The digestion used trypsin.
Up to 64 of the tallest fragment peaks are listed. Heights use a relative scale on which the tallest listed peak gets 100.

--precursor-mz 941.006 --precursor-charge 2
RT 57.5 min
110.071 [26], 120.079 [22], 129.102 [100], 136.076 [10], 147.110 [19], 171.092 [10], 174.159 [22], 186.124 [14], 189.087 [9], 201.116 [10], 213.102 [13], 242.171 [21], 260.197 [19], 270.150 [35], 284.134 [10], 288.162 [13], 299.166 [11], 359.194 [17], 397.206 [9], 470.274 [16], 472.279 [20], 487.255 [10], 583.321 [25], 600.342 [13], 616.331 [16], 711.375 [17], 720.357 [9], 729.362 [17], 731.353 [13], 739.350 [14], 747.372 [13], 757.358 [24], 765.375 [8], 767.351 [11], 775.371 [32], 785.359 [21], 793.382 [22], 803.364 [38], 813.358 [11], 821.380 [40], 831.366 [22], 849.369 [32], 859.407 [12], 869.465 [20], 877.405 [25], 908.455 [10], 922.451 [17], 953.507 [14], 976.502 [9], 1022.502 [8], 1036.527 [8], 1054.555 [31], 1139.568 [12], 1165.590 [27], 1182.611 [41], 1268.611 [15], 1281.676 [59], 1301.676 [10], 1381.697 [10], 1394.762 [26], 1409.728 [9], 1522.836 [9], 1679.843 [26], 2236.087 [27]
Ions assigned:
| m/z | ion |
|---|---|
| 110.071 | imm H |
| 129.102 | y1-H2O |
| 147.110 | y1 |
| 189.087 | b2 |
| 260.197 | y2 |
| 270.150 | b3-H2O |
| 359.194 | b4 |
| 487.255 | b5 |
| 583.321 | y5 |
| 600.342 | b6 |
| 711.375 | y6 |
| 953.507 | y8 |
| 1054.555 | y9 |
| 1165.590 | y10-NH3 |
| 1182.611 | y10 |
| 1281.676 | y11 |
| 1394.762 | y12 |
| 1522.836 | y13 |
Proposed peptide: STVAQLVQTLEQHDALK (0.99)
Modifications: none | Molecular formula: C81H137N23O28 | Calculated monoisotopic mass: 1880.0003 Da | Intensity explained: 39% | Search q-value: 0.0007 | Measured neutral mass: 1879.997 Da | Residues whose order the peaks leave open: S1-T2, V3-A4, L10-E11, H13-A15